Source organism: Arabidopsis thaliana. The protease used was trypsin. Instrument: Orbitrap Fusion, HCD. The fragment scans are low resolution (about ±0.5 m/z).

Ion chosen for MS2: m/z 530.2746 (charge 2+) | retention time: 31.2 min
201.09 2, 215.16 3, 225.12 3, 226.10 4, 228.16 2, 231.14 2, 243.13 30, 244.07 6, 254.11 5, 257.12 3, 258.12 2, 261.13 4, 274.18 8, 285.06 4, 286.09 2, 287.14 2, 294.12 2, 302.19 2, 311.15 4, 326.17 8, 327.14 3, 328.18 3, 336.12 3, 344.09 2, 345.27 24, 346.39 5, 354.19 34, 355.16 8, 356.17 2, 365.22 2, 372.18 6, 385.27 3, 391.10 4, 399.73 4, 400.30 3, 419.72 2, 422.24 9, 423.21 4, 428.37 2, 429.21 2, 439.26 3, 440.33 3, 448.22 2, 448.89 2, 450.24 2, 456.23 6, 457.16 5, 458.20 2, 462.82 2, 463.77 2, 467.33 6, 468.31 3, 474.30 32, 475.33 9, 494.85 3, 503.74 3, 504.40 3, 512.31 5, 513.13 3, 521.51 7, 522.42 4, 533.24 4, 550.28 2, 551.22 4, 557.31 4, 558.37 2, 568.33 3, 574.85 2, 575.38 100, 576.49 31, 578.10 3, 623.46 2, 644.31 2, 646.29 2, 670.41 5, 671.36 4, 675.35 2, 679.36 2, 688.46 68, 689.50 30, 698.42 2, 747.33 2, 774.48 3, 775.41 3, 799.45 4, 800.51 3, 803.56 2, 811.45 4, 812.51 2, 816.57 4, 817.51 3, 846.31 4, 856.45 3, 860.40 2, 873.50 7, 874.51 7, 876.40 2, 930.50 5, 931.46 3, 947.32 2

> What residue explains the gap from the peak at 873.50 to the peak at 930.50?
A residue mass of 57.02, that of glycine (G), matches the observed gap of 57.00.

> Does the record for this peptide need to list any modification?
No, none to report.

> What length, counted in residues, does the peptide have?
Length: 10 residues.

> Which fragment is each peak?
226.10 -> b3-H2O+; 274.18 -> y2+; 328.18 -> y3-NH3+; 345.27 -> y3+; 354.19 -> b4-H2O+; 372.18 -> b4+; 467.33 -> b5-H2O+; 474.30 -> y4+; 475.33 -> y4+ isotope; 557.31 -> y5-H2O+; 568.33 -> b6-H2O+; 575.38 -> y5+; 576.49 -> y5+ isotope; 670.41 -> y6-H2O+; 688.46 -> y6+; 689.50 -> y6+ isotope; 698.42 -> b7-NH3+; 799.45 -> y7-NH3+; 800.51 -> y7-NH3+ isotope; 816.57 -> y7+; 856.45 -> y8-NH3+; 873.50 -> y8+; 930.50 -> y9+; 931.46 -> y9+ isotope

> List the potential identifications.
EGGQLTEAVR
Est. probability: 99%
Could also be: -

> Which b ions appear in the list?
b4.

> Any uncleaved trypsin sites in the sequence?
None were missed.

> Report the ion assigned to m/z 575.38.
The peak at m/z 575.38 comes from y5+, that is, the last 5 residues (TEAVR), charge 1+.

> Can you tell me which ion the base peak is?
The ion y5+ gives the peak at m/z 575.38; it corresponds to the last 5 residues (TEAVR), charge 1+.